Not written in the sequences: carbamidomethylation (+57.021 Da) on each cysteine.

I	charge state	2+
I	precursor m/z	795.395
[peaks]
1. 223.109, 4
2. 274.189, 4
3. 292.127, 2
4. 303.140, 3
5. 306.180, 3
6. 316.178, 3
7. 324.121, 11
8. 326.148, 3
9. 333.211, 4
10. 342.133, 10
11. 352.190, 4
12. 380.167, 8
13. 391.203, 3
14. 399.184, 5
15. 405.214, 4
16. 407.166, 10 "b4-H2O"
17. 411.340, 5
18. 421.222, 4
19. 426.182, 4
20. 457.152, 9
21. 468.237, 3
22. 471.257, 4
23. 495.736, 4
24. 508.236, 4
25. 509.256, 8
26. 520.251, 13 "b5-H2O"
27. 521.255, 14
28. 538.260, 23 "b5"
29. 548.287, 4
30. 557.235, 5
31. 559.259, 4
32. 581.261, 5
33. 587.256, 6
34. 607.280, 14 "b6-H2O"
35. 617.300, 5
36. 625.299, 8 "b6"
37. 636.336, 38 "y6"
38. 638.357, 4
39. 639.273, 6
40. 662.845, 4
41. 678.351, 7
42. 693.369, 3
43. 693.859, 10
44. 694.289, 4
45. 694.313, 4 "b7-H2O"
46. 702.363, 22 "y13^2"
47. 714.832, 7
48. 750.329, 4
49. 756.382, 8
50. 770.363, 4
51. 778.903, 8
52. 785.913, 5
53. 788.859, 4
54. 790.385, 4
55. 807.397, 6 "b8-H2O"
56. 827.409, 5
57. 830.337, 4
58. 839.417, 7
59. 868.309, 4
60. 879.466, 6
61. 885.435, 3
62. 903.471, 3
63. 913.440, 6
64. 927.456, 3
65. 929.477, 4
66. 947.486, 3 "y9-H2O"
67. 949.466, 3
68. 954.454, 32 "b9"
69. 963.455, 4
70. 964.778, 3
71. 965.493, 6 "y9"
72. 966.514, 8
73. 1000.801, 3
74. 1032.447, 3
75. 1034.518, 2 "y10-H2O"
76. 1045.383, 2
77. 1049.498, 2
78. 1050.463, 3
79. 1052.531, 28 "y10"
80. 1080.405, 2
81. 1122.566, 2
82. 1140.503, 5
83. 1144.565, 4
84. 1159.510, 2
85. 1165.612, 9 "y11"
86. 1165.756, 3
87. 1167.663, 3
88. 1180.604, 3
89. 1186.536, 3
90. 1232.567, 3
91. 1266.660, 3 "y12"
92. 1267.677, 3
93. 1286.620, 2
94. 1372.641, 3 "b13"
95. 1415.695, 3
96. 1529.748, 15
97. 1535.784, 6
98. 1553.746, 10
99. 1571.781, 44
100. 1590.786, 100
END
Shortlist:
#1 ADHTLSSLEPAYSAK 99%
Mods: none; Formula: C69H108N18O25; Backbone bonds with an ion: 7 of 14; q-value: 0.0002; Protein match: BRO1 domain-containing protein BROX (BROX, Q5VW32); Protein positions: 223-237; Protein's organism: Homo sapiens; Neutral mass: 1588.775 Da

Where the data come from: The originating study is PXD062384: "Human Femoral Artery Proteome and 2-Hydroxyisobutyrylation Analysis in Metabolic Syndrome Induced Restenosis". The sample was taken from Homo sapiens. enzyme=trypsin. Instrument | timsTOF Pro. The software merged each recognised isotope cluster into one peak at charge 1.